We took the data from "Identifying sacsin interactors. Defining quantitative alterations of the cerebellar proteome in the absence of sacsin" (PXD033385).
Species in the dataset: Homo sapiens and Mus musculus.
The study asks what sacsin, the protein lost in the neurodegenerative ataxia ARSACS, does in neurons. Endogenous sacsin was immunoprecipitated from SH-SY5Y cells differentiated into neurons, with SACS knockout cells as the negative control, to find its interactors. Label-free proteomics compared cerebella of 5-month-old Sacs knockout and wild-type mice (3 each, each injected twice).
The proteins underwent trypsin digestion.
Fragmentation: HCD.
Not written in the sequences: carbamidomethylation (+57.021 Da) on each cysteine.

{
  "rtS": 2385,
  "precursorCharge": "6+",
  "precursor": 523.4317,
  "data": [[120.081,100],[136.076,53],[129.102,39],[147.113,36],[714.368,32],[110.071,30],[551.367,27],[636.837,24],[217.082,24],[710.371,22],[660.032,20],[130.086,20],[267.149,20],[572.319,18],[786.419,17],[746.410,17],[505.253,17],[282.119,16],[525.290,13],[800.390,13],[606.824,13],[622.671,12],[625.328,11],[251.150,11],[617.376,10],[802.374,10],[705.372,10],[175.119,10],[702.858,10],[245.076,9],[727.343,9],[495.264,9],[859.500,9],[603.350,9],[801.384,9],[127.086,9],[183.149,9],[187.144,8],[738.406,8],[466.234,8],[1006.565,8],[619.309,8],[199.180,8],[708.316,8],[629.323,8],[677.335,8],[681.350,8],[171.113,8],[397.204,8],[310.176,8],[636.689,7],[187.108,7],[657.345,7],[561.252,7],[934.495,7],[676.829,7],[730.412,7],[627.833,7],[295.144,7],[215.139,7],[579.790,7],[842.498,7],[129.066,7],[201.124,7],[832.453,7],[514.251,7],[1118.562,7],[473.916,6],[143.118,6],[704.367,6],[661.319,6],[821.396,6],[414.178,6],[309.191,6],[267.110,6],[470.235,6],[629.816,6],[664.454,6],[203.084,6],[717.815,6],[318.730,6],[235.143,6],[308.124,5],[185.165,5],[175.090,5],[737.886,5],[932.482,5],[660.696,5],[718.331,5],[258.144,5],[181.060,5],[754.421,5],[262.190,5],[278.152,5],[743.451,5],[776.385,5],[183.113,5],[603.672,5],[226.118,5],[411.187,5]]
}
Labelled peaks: [(147.113, "y1 +K"), (603.350, "y5"), (495.264, "y8++ +EEK"), (1118.562, "y9 +E"), (681.350, "y11++ +DK"), (737.886, "y12++ +I"), (786.419, "y13++ +P"), (251.150, "b2 +HL"), (411.187, "b3 +C"), (802.374, "b20+++"), (129.102, "y1-H2O"), (130.086, "y1-NH3"), (754.421, "y13-CH4SO++"), (717.815, "b12-NH3++"), (110.071, "imm. H")]
Match: HLCTNTWVHSTNIPIDKEEEKPVM[Oxidation]LK (high)
Chemical formula: C137H219N37O43S2; Bonds covered: 10 of 25; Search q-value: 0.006; Order not shown by the fragments: H1-L2, T4-I13, D16-K17, P22-L25